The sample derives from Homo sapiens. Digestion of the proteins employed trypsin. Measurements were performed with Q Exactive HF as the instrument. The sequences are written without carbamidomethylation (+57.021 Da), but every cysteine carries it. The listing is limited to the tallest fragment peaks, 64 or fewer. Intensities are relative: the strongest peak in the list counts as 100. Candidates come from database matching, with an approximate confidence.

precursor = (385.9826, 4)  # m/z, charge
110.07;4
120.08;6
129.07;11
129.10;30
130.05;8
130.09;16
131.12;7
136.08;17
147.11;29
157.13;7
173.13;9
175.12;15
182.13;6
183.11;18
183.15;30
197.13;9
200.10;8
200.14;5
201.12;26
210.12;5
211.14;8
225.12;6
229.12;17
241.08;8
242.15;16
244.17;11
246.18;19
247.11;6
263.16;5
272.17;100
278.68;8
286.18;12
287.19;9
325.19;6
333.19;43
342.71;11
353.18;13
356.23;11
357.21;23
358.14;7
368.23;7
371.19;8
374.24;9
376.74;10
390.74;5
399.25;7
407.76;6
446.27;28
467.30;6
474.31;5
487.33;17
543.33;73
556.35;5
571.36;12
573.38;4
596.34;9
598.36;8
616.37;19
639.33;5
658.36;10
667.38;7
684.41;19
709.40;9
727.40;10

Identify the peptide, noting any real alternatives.
* KKVEAQLQELQVK: 0.99

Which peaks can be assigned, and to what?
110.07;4 n/a
120.08;6 n/a
129.07;11 n/a
129.10;30 b2++
130.05;8 n/a
130.09;16 y1-NH3+
131.12;7 n/a
136.08;17 n/a
147.11;29 y1+
157.13;7 n/a
173.13;9 n/a
175.12;15 n/a
182.13;6 n/a
183.11;18 n/a
183.15;30 n/a
197.13;9 n/a
200.10;8 n/a
200.14;5 n/a
201.12;26 n/a
210.12;5 n/a
211.14;8 n/a
225.12;6 n/a
229.12;17 n/a
241.08;8 n/a
242.15;16 n/a
244.17;11 y4++
246.18;19 y2+
247.11;6 n/a
263.16;5 n/a
272.17;100 n/a
278.68;8 b5++
286.18;12 n/a
287.19;9 n/a
325.19;6 n/a
333.19;43 n/a
342.71;11 b6++
353.18;13 LQE-H2O internal
356.23;11 y3-H2O+
357.21;23 y3-NH3+
358.14;7 n/a
368.23;7 n/a
371.19;8 LQE internal
374.24;9 y3+
376.74;10 n/a
390.74;5 b7-NH3++
399.25;7 b7++
407.76;6 n/a
446.27;28 n/a
467.30;6 b4-H2O+
474.31;5 n/a
487.33;17 y4+
543.33;73 n/a
556.35;5 b5+
571.36;12 n/a
573.38;4 n/a
596.34;9 n/a
598.36;8 y5-H2O+
616.37;19 y5+
639.33;5 n/a
658.36;10 n/a
667.38;7 b6-NH3+
684.41;19 b6+
709.40;9 n/a
727.40;10 y6-NH3+

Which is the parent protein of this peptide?
Myosin-9 (MYH9, P35579), residues 1248 to 1260.